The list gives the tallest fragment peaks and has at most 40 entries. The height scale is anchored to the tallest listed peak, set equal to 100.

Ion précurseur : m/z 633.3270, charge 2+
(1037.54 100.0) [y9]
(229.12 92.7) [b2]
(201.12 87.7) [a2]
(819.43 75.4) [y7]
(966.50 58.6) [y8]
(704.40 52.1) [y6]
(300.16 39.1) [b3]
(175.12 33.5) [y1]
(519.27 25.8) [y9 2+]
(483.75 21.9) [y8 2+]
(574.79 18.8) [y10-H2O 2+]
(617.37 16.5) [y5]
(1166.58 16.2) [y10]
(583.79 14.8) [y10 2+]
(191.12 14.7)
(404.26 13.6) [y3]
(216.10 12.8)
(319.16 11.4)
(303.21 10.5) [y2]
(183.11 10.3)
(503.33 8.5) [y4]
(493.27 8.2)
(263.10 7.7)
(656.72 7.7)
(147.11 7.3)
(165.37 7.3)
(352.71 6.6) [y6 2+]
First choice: VEAFDSNVTKR - 99%
Bonds covered: 10 of 10 | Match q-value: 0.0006

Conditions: Experimental condition: organism: Plasmodium falciparum. The sample was digested using trypsin. Fragmentation used: HCD.